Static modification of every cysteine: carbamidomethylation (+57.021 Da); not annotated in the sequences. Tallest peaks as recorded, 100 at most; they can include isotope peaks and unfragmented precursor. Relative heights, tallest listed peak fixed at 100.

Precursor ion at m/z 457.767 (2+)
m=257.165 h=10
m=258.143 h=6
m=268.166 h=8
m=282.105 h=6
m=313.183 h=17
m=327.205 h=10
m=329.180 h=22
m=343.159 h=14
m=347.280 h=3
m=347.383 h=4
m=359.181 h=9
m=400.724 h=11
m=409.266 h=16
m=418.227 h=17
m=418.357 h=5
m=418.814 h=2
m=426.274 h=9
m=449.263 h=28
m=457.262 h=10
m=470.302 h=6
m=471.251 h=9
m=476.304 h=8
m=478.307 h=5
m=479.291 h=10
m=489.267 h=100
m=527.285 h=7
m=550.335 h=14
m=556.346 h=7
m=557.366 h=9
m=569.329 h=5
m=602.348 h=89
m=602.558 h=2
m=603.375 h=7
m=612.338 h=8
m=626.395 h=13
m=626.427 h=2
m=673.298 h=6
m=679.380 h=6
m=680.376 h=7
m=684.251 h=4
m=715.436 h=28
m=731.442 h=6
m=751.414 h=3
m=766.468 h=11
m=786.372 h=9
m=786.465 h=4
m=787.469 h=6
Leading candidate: QAIIAAEAK, firm
PTMs: none; Formula: C40H71N11O13; Calculated mass: 913.5233 Da; Intensity explained: 61%; Protein match: Protein involved in gliding motility SprD (SAMN05444388_108159, A0A1M5RII7); Position in protein: 732-740; Stretches of unproven order: A6-K9
Labelled peaks: b3 313.183 | y3-18 329.180 | int AAEA 343.159 | y4 418.227 | b4 426.274 | precursor-17(2+) 449.263 | y5-18 471.251 | b5-18 479.291 | y5 489.267 | b6-18 550.335 | y6 602.348 | b7-18 679.380 | y7 715.436 | y8 786.465

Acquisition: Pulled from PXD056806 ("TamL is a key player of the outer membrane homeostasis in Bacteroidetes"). Organism(s): Flavobacterium johnsoniae. Digest: trypsin. Measured on timsTOF Pro.